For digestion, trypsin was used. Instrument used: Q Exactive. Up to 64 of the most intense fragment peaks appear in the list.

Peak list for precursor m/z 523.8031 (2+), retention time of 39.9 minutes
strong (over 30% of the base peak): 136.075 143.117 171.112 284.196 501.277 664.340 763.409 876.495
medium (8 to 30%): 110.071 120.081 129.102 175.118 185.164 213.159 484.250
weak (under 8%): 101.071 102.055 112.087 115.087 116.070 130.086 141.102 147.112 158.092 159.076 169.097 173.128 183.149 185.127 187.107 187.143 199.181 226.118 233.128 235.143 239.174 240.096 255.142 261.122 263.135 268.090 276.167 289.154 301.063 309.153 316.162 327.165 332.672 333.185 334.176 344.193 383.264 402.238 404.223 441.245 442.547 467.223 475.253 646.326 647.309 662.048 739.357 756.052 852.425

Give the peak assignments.
175.118 (y1), 276.167 (y2), 333.185 (y3), 404.223 (y4), 501.277 (y5), 664.340 (y6), 332.672 (y6^2), 763.409 (y7), 876.495 (y8), 171.112 (b2), 284.196 (b3), 383.264 (b4), 158.092 (y1-NH3), 316.162 (y3-NH3), 484.250 (y5-NH3), 646.326 (y6-H2O), 647.309 (y6-NH3), 143.117 (a2), 141.102 (PA-CO internal), 159.076 (GT internal), 169.097 (PA internal), 185.164 (VI-CO internal), 213.159 (VI internal), 226.118 (PAG internal), 233.128 (YP-CO internal), 261.122 (YP internal), 327.165 (PAGT internal), 112.087 (immonium R-NH3), 136.075 (immonium Y)

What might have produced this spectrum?
* AVIVYPAGTR: 0.99

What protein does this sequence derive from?
Phospholipid/glycerol acyltransferase domain-containing protein (HMPREF9195_00819, A0AA87TFA3, Treponema medium), residues 179 to 188.

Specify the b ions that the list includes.
b2, b3 and b4.

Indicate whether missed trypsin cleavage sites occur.
Zero.